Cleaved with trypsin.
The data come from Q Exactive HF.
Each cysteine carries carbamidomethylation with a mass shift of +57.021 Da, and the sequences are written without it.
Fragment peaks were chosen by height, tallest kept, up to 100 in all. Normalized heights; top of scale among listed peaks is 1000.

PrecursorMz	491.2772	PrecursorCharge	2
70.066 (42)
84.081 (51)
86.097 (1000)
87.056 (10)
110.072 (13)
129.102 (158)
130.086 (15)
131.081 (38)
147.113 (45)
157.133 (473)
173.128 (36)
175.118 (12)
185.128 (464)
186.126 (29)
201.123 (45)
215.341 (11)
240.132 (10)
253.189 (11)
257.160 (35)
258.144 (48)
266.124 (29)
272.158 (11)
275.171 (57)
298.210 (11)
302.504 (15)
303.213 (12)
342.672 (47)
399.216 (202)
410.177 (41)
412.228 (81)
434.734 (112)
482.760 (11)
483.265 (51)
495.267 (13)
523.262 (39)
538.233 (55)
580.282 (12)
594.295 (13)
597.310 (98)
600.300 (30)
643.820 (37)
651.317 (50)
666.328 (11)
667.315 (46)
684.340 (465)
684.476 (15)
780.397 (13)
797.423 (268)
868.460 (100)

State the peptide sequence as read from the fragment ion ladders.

The precursor at m/z 491.2772 with charge 2+ has a neutral mass of 980.540 Da.

y ladder (C-terminus first), start = water + proton (19.018):
y1 147.113: +128.095 = K
y2 275.171: +128.058 = Q
y3 412.228: +137.057 = H
y4 483.265: +71.037 = A
y5 597.310: +114.045 = N
y6 684.340: +87.030 = S
y7 797.423: +113.083 = L/I
y8 868.460: +71.037 = A
End of the y ladder to MH+: 113.09 = L/I

Start at 1.007 (a proton) and follow the b series from the N-terminus:
b2 185.128: +184.121 = a mass that would fit A + L/I
b3 298.210: +113.082 = L/I

Matched to LAISNAHQK, 980.540 Da calc. The ladders do not distinguish L from I.

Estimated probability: 99%
Annotated peaks: 84.081 is immonium K-17; 86.097 is immonium L/I; 87.056 is immonium N; 110.072 is immonium H; 129.102 is y1-18; 130.086 is y1-17; 147.113 is y1; 157.133 is a2; 173.128 is int(IS-28); 185.128 is b2; 201.123 is int(IS); 257.160 is y2-18; 258.144 is y2-17; 266.124 is int(HQ); 272.158 is int(AIS); 275.171 is y2; 298.210 is b3; 342.672 is y6(2+); 399.216 is y7(2+); 410.177 is int(SNAH); 412.228 is y3; 434.734 is y8(2+); 482.760 is precursor-17(2+); 483.265 is y4; 580.282 is y5-17; 597.310 is y5; 666.328 is y6-18; 667.315 is y6-17; 684.340 is y6; 780.397 is y7-17; 797.423 is y7; 868.460 is y8